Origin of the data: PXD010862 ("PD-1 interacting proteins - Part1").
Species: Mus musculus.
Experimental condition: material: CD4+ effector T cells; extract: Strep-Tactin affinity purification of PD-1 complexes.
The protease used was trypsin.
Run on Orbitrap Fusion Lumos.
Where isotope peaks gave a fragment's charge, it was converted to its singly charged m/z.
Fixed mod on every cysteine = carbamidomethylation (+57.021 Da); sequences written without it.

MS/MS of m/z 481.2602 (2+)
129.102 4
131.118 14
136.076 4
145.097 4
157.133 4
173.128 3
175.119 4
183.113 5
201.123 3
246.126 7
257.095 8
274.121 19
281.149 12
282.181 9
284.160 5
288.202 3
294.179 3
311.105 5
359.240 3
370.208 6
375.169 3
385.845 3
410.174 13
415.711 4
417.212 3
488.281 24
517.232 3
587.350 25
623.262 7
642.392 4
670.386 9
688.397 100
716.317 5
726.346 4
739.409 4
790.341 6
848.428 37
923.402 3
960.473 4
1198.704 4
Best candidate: LCTVAT[+27.9949]LR - probable
Formula: C40H72N12O13S | Explained intensity: 64% | Source protein: Albumin (ALB, P02768) | Residues: 98-105 | Taxon: Homo sapiens | Order taken from the database: A5-T6
Ion assignments: 175.119 (y1), 288.202 (y2), 488.281 (y4), 587.350 (y5), 294.179 (y5 2+), 688.397 (y6), 848.428 (y7), 274.121 (b2), 375.169 (b3), 670.386 (y6-H2O), 415.711 (y7-H2O 2+), 246.126 (a2), 173.128 (int(TV-CO)), 183.113 (int(TV-H2O)), 201.123 (int(TV))